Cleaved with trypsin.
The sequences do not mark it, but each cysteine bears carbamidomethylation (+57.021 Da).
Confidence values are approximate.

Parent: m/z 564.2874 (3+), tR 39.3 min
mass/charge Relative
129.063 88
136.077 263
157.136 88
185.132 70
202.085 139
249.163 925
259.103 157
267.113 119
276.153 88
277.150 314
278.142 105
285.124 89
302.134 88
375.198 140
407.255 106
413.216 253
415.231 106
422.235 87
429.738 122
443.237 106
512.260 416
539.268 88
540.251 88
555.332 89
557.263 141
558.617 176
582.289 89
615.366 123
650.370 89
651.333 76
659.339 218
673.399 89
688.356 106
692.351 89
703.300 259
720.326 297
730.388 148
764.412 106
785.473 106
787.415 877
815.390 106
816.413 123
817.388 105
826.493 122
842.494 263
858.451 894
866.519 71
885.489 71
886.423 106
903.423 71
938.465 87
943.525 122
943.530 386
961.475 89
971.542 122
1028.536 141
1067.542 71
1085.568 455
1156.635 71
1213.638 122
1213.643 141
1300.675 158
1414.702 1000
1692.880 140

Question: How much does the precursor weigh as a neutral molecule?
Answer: Applying (m/z − 1.00728) × 3 yields 1689.840 Da.

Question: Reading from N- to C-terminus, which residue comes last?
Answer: Lysine, K.

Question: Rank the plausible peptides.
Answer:
#1 YLNSGAGGLAGAFVHEK (very strong)

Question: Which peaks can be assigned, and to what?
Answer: y(2) = 276.153 | y(3) = 413.216 | y(5) = 659.339 | y(6) = 730.388 | y(7) = 787.415 | y(8) = 858.451 | y(9) = 971.542 | y(10) = 1028.536 | y(11) = 1085.568 | y(13) = 1213.638 | y(14) = 1300.675 | y(15) = 1414.702 | y(16)²⁺ = 764.412 | b(2) = 277.150 | b(8) = 720.326 | b(11) = 961.475 | b(8)-NH3 = 703.300 | b(9)-H2O = 815.390 | a(2) = 249.163 | precursor-NH3³⁺ = 558.617 | internal-NSG = 259.103 | imm(Y) = 136.077

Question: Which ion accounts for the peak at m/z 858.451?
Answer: Peak at m/z 858.451, assigned y(8): the last 8 residues (AGAFVHEK), charge 1+.

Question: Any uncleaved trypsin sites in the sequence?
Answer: The peptide contains none.

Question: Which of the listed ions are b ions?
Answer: b2, b8 and b11.